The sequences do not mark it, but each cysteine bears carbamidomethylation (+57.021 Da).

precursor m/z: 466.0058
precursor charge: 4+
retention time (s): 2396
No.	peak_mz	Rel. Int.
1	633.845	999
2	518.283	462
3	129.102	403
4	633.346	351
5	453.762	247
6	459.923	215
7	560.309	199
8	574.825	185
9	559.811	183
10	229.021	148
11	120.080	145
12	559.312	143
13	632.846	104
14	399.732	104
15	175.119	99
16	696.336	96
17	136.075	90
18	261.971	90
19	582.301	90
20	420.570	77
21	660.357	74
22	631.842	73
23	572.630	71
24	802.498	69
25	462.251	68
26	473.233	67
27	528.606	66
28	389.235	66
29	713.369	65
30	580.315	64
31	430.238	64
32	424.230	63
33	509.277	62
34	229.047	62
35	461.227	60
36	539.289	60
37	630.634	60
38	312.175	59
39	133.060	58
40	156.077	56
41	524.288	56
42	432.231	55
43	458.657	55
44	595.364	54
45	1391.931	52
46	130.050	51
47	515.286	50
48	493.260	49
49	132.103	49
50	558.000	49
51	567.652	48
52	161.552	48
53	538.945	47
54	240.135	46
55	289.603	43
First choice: KREQGNIEEAVRLYR (confidence 99%)
Modifications: none | Elemental formula: C79H133N27O25 | Explained intensity: 25% | Cleavages seen: 6 of 14 | Species: Homo sapiens | Order not fixed by the main ion series: K1-Q4, E9-Y14
Interpreted peaks: immonium Y 136.08; y1 175.12; y7++ 453.76; y8-H2O++ 509.28; y8++ 518.28; b4-H2O 524.29; y9++ 574.83; b5-NH3 582.30; y10++ 631.84; y11++ 660.36; b6-NH3 696.34; b6 713.37

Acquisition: Sampled organism(s): Homo sapiens. Sample conditions: material: frontal cortex; clinical group: Alzheimer's disease. Protease used: Lys-N. For these measurements the instrument was Orbitrap Eclipse and fragmentation was done by HCD.